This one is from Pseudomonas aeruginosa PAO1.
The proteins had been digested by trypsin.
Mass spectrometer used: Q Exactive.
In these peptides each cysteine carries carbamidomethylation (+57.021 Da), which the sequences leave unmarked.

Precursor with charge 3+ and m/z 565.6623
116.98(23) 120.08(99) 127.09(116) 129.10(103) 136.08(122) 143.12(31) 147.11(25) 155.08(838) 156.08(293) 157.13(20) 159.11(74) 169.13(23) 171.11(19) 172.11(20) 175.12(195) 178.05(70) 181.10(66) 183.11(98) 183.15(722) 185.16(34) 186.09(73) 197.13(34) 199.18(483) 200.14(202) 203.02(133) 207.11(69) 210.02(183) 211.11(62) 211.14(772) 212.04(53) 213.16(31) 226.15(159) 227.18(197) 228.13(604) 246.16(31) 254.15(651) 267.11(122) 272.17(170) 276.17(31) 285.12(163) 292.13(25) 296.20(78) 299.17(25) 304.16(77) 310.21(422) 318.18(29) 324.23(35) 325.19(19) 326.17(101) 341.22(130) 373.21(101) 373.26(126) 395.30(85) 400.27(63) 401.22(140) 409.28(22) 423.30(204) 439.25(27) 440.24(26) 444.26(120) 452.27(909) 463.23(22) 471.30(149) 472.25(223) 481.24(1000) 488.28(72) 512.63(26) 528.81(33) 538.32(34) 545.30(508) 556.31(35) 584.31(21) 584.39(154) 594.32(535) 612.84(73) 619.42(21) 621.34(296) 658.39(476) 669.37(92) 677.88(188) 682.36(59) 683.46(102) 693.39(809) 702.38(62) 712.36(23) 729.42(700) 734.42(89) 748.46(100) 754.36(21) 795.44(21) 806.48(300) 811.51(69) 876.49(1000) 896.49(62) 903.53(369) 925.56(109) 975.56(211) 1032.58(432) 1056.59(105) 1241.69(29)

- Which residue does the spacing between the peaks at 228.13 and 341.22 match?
  The interval measures 113.09 and matches leucine or isoleucine (L/I), residue mass 113.08.

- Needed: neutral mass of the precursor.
  1693.965 Da, from (m/z − 1.00728) × 3.

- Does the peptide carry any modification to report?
  Nope.

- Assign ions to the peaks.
  y(1): 175.12
y(2): 272.17
y(3): 400.27
y(4): 471.30
y(5): 584.39
y(6): 683.46
y(7): 811.51
y(8): 925.56
y(9): 1056.59
y(9)²⁺: 528.81
y(11): 1241.69
y(11)²⁺: 621.34
y(12)²⁺: 677.88
y(13)²⁺: 734.42
b(2): 228.13
b(3): 341.22
y(10)-NH3²⁺: 584.31
y(11)-NH3²⁺: 612.84
y(12)-NH3²⁺: 669.37
b(2)-NH3: 211.11
a(2): 200.14

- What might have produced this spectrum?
  1. LNILGQMNQVIAKPR [99%]